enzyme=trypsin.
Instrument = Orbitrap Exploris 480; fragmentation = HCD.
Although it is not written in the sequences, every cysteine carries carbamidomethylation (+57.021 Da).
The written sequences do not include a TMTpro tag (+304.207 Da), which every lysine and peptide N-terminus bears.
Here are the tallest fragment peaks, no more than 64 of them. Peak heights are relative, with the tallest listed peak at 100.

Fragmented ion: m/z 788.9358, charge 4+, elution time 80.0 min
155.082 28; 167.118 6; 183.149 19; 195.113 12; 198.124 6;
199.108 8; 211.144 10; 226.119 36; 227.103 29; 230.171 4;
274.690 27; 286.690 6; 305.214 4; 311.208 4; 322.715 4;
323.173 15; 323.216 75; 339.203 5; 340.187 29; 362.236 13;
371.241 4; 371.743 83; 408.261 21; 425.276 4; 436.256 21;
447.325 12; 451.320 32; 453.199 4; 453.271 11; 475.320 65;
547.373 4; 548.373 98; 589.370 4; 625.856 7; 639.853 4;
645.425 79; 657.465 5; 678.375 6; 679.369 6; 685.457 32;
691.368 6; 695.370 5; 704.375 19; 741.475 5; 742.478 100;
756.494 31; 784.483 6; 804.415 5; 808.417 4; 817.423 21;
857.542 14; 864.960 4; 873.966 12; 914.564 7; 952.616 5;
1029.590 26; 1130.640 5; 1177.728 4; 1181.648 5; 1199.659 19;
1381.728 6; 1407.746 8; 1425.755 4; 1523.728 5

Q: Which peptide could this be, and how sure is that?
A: {"GIPLATGDTS(ph)PEPELLPGAPLPPPK": "98%"}

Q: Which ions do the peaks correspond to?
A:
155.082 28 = internal-PG; 167.118 6 = internal-PP-CO; 183.149 19 = internal-IP-CO; 195.113 12 = internal-PP; 198.124 6 = ?;
199.108 8 = internal-PE-CO; 211.144 10 = internal-IP; 226.119 36 = internal-PGA; 227.103 29 = internal-PE; 230.171 4 = ?;
274.690 27 = y2 2+; 286.690 6 = ?; 305.214 4 = whole tag; 311.208 4 = ?; 322.715 4 = ?;
323.173 15 = internal-PGAP; 323.216 75 = y3 2+; 339.203 5 = internal-LPGA; 340.187 29 = internal-PEL; 362.236 13 = b1;
371.241 4 = ?; 371.743 83 = y4 2+; 408.261 21 = ?; 425.276 4 = ?; 436.256 21 = internal-PGAPL;
447.325 12 = a2; 451.320 32 = y1; 453.199 4 = internal-PEPE; 453.271 11 = internal-PELL; 475.320 65 = b2;
547.373 4 = ?; 548.373 98 = y2; 589.370 4 = y9 2+; 625.856 7 = ?; 639.853 4 = ?;
645.425 79 = y3; 657.465 5 = a4; 678.375 6 = ?; 679.369 6 = internal-PEPELL; 685.457 32 = b4;
691.368 6 = ?; 695.370 5 = ?; 704.375 19 = ?; 741.475 5 = ?; 742.478 100 = y4;
756.494 31 = b5; 784.483 6 = ?; 804.415 5 = ?; 808.417 4 = ?; 817.423 21 = ?;
857.542 14 = b6; 864.960 4 = ?; 873.966 12 = ?; 914.564 7 = b7; 952.616 5 = y6;
1029.590 26 = b8; 1130.640 5 = b9; 1177.728 4 = y9; 1181.648 5 = ?; 1199.659 19 = b10-H3PO4;
1381.728 6 = ?; 1407.746 8 = ?; 1425.755 4 = b12-H3PO4; 1523.728 5 = b12

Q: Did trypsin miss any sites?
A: It has none.

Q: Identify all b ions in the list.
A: b1, b2, b4, b5, b6, b7, b8, b9 and b12.

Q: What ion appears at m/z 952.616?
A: m/z 952.616 corresponds to y6, i.e. the last 6 residues (PLPPPK), charge 1+.

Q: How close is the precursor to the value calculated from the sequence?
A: Error +2.3 ppm vs. calculated m/z 788.9340.